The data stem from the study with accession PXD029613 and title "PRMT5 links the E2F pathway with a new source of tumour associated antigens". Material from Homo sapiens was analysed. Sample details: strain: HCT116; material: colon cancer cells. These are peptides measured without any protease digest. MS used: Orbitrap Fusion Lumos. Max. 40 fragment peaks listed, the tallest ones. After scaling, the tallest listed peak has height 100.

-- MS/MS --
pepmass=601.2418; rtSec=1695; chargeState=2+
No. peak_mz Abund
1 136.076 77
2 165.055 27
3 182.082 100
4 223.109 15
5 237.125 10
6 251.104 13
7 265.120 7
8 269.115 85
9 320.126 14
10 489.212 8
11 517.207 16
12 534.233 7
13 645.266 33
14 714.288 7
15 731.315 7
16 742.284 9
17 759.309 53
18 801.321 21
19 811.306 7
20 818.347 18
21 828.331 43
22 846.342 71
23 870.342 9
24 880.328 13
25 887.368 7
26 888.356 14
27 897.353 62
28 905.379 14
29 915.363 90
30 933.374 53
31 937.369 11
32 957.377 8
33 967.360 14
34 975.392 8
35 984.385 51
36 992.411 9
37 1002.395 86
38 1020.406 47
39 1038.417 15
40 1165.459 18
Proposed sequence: YTDHQNSSSY 0.99
PTMs: none | Calculated mass: 1200.4683 Da | Error: +0.6 ppm | Bond coverage: 8 of 9 | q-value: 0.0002 | Protein: Transcription factor SOX-9 (SOX9, P48436) | Residues: 442-451 | Organism: Homo sapiens | Neutral mass: 1200.469 Da | Residues the ladder does not order: D3-H4
Identified fragments: 136.076 (immonium Y), 182.082 (y1), 237.125 (a2), 251.104 (y2-18), 265.120 (b2), 269.115 (y2), 489.212 (a4), 517.207 (b4), 645.266 (b5), 731.315 (a6), 742.284 (b6-17), 759.309 (b6), 818.347 (a7), 828.331 (b7-18), 846.342 (b7), 905.379 (a8), 915.363 (b8-18), 933.374 (b8), 937.369 (y8), 992.411 (a9), 1002.395 (b9-18), 1020.406 (b9), 1038.417 (y9)